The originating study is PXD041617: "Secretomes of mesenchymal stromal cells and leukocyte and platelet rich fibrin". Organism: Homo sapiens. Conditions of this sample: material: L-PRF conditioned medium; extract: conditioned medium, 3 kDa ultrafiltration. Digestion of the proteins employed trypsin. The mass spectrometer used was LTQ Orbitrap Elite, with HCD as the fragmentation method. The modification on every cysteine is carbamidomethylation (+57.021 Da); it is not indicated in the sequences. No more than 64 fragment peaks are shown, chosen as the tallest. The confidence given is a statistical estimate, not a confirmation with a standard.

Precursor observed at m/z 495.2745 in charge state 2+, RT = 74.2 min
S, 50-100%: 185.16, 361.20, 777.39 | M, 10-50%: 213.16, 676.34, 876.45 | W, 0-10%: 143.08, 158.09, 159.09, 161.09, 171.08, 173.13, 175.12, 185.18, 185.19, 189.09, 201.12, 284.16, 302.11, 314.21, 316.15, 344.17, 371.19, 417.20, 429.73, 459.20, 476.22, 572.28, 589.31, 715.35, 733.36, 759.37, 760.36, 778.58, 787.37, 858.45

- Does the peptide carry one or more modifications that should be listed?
  No.

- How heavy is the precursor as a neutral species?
  Neutral mass: 988.534 Da; formula: (m/z − 1.00728) × 2.

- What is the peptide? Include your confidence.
  IVTSLDWR [99%]

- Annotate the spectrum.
  * 158.09 = y1-NH3+
* 159.09 = immonium W
* 161.09 = TS-CO internal
* 171.08 = TS-H2O internal
* 173.13 = VT-CO internal
* 175.12 = y1+
* 185.16 = a2+
* 189.09 = TS internal
* 201.12 = VT internal
* 213.16 = b2+
* 302.11 = DW internal
* 314.21 = b3+
* 316.15 = SLD internal
* 344.17 = y2-NH3+
* 361.20 = y2+
* 417.20 = TSLD internal
* 429.73 = y7-H2O++
* 459.20 = y3-NH3+
* 476.22 = y3+
* 572.28 = y4-NH3+
* 589.31 = y4+
* 676.34 = y5+
* 759.37 = y6-H2O+
* 760.36 = y6-NH3+
* 777.39 = y6+
* 858.45 = y7-H2O+
* 876.45 = y7+

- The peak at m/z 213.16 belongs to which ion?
  Ion b2+ is the peak at m/z 213.16: the first 2 residues (IV), charge 1+.

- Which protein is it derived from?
  Multimerin-1 (MMRN1, Q13201), residues 263 to 270.

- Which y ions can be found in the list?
  y1, y2, y3, y4, y5, y6 and y7.